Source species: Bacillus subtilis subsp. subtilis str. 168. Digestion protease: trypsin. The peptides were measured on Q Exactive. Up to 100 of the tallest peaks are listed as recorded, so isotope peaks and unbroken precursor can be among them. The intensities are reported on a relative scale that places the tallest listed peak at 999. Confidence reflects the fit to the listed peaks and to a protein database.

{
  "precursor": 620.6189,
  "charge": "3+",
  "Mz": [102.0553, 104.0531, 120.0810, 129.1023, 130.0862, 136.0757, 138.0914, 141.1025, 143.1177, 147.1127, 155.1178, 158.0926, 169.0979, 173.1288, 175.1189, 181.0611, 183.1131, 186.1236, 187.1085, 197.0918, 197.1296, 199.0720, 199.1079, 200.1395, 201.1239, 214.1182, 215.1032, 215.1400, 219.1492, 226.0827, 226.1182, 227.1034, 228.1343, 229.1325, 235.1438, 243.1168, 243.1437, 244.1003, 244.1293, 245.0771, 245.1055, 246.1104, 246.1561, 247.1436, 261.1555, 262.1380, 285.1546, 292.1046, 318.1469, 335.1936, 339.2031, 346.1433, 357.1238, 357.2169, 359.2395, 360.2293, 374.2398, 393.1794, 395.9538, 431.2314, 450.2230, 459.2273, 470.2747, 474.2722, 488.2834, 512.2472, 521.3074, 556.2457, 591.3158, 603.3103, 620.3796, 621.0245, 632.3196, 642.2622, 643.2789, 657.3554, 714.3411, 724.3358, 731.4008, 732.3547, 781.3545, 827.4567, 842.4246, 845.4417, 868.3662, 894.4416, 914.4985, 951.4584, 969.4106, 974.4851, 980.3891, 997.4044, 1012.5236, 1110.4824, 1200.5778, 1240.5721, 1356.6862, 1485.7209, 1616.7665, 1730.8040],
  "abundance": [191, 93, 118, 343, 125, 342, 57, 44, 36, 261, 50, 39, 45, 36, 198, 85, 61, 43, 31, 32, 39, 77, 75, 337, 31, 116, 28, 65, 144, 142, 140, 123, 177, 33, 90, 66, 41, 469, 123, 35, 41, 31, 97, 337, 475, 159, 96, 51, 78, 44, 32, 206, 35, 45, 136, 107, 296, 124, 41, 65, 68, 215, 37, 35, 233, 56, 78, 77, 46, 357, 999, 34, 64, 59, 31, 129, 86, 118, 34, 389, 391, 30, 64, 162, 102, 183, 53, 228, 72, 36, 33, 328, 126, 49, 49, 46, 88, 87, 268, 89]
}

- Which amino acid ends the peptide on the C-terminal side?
  That is arginine (R).

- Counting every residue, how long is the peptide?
  15 residues long.

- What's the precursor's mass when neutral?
  1858.835 Da, found by subtracting 1.00728 from the m/z and multiplying the difference by 3.

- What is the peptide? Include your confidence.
  ENMERPEELEDELAR
Reliability: confident, 99%

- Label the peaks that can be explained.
  102.0553: a1, 104.0531: M immonium, 158.0926: y1-NH3, 175.1189: y1, 226.0827: b2-H2O, 229.1325: y2-NH3, 246.1561: y2, 357.1238: b3-H2O, 359.2395: y3, 470.2747: y4-H2O, 488.2834: y4, 512.2472: int(ERPE), 556.2457: b9-NH3++, 603.3103: y5, 642.2622: b5-H2O, 714.3411: y6-H2O, 732.3547: y6, 845.4417: y7, 868.3662: b7-H2O, 974.4851: y8, 997.4044: b8-H2O, 1110.4824: b9-H2O, 1200.5778: y10, 1356.6862: y11, 1485.7209: y12, 1616.7665: y13, 1730.8040: y14